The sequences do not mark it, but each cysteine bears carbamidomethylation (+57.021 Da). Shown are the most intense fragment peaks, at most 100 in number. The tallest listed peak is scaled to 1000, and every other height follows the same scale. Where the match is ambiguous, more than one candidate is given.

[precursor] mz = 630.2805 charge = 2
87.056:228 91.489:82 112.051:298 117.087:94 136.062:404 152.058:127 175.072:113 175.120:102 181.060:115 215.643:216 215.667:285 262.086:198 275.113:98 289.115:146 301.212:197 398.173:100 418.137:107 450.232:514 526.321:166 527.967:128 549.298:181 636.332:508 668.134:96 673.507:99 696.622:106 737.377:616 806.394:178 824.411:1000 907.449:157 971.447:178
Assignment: SSNM(+15.99)STSVSSTR
Probability correct: 99%
Other possibilities: none in contention
PTMs: oxidation on M4; Molecular formula: C46H82N16O23S; Matched intensity: 62%; Bonds covered: 8 of 11; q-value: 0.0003; Protein: Putative polysaccharide biosynthesis protein (PBR_2420, D8DUM1); Position in protein: 164-175; Taxon: Segatella baroniae; Precursor neutral mass: 1258.546 Da; Stretches of unproven order: S9-T11
Interpreted peaks: {"87.056": "imm(N)", "175.072": "b2", "175.120": "y1", "262.086": "internal-NM(+15.99)", "289.115": "b3", "418.137": "b4-H2O", "450.232": "y4", "549.298": "y5", "636.332": "y6", "737.377": "y7", "806.394": "y8-H2O", "824.411": "y8", "907.449": "y9-CH4SO", "971.447": "y9"}

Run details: The biological material was derived from Segatella baroniae B14. Cleaved with trypsin. Peptides were fragmented with HCD and the spectra were recorded on Q Exactive HF.